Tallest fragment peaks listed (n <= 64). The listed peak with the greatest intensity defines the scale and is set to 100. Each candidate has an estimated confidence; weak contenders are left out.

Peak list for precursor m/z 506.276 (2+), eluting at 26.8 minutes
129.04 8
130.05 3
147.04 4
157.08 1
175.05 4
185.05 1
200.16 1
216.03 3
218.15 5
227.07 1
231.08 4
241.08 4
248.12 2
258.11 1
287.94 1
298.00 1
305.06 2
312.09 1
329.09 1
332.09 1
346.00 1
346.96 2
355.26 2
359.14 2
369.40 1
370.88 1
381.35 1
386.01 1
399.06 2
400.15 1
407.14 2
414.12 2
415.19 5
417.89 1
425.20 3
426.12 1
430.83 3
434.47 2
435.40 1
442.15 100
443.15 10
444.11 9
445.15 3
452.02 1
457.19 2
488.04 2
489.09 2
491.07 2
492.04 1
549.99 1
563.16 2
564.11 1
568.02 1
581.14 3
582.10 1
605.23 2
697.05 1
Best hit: EKPSAGPPTK
Certainty: tentative
Precursor neutral mass: 1010.537 Da
Peak assignments: 129.04: y1-H2O; 147.04: y1; 231.08: y2-NH3; 241.08: b2-NH3; 355.26: b3; 442.15: b4 or y4

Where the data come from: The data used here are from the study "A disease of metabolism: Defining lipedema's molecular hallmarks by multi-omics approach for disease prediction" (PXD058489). The sample derives from Homo sapiens. Sample details: run type: fraction series; material: subcutaneous adipose tissue; fraction: gel slice 1. Digestion enzyme: trypsin. The measurements were made on Orbitrap Fusion Lumos. Low-resolution MS/MS; allow 0.5 m/z on fragment masses.